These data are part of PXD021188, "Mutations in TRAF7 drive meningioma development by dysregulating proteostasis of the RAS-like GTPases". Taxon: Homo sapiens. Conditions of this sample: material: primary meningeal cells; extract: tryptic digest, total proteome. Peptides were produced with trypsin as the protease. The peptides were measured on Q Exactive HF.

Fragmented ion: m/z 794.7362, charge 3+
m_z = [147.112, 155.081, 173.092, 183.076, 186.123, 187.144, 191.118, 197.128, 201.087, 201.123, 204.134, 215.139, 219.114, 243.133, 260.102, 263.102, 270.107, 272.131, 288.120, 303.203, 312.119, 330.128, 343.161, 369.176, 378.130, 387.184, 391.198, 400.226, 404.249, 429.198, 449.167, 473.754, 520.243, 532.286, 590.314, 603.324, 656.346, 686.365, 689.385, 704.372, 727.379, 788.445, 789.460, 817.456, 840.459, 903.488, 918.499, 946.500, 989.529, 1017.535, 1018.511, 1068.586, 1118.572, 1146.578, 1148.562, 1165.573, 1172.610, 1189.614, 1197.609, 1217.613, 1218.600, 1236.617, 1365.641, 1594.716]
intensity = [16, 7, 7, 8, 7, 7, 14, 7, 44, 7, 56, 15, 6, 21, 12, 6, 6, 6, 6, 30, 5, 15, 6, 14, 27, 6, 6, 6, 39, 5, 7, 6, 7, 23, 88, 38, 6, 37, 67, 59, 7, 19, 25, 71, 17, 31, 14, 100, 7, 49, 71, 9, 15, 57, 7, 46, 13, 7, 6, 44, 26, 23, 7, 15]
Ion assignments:
m/z 147.112: y1
m/z 204.134: y2
m/z 303.203: y3
m/z 404.249: y4
m/z 590.314: y6
m/z 689.385: y7
m/z 788.445: y8
m/z 1018.511: y10
m/z 1165.573: y11
m/z 1236.617: y12
m/z 1365.641: y13
m/z 532.286: b4
m/z 603.324: b5
m/z 704.372: b6
m/z 817.456: b7
m/z 946.500: b8
m/z 473.754: b8++
m/z 1017.535: b9
m/z 1146.578: b10
m/z 1217.613: b11
m/z 186.123: y2-H2O
m/z 1218.600: y12-H2O
m/z 686.365: b6-H2O
m/z 400.226: b7-H2O++
m/z 789.460: a7
m/z 918.499: a8
m/z 1189.614: a11
m/z 155.081: AT-H2O internal
m/z 173.092: AT internal
m/z 183.076: EA-H2O internal
m/z 187.144: TL-CO internal
m/z 191.118: AF-CO internal
m/z 197.128: TL-H2O internal
m/z 201.087: EA internal
m/z 201.123: TV internal
m/z 215.139: TL internal
m/z 219.114: AF internal
m/z 243.133: LE internal
m/z 263.102: DF internal
m/z 270.107: GET-H2O internal
m/z 288.120: GET internal
m/z 312.119: EAE-H2O internal
m/z 330.128: EAE internal
m/z 378.130: FDD internal
m/z 387.184: VGET internal
m/z 429.198: DDVV internal
m/z 449.167: AFDD internal
First choice: RDFIATLEAEAFDDVVGETVGK (confidence 0.99)
Modifications: none
Elemental formula: C105H164N26O37
Monoisotopic mass: 2381.1751 Da
From protein: Microtubule-associated protein 4 (MAP4, P27816)
Organism: Homo sapiens
Order taken from the database: R1-I4, G17-E18